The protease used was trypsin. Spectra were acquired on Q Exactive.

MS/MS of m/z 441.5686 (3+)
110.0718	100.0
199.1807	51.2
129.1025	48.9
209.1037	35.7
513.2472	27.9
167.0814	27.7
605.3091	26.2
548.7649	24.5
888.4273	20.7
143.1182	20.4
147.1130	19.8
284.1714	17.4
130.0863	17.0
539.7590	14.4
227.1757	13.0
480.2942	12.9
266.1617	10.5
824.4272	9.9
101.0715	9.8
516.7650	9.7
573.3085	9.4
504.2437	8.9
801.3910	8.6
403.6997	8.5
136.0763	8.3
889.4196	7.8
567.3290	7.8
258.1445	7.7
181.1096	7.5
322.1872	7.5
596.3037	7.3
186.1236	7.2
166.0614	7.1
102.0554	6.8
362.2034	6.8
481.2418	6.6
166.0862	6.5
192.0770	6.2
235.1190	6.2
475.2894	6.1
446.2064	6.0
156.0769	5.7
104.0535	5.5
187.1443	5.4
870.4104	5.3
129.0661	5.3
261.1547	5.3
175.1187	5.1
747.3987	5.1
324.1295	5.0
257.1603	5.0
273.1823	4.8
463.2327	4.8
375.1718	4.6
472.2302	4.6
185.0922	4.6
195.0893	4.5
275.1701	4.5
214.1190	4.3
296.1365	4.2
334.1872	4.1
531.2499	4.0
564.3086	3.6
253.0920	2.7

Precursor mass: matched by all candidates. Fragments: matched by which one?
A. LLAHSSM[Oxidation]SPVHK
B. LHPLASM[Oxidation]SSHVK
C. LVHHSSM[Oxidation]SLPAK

(A)
How many b and y ions does each candidate match? 10 for A, 2 for B and 2 for C.

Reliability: confident
What each peak is: 147.1130 -> y1 | 284.1714 -> y2 | 480.2942 -> y4 | 567.3290 -> y5 | 801.3910 -> y7 | 888.4273 -> y8 | 513.2472 -> y9++ | 548.7649 -> y10++ | 605.3091 -> y11++ | 227.1757 -> b2 | 129.1025 -> y1-H2O | 130.0863 -> y1-NH3 | 266.1617 -> y2-H2O | 824.4272 -> y8-CH4SO | 870.4104 -> y8-H2O | 481.2418 -> y9-CH4SO++ | 504.2437 -> y9-H2O++ | 516.7650 -> y10-CH4SO++ | 539.7590 -> y10-H2O++ | 573.3085 -> y11-CH4SO++ | 596.3037 -> y11-H2O++ | 199.1807 -> a2 | 167.0814 -> int SP-H2O | 181.1096 -> int AH-CO | 185.0922 -> int SP | 209.1037 -> int AH | 296.1365 -> int AHS | 322.1872 -> int LAH | 334.1872 -> int PVH | 104.0535 -> immonium M | 110.0718 -> immonium H | 889.4196 -> y8 M+1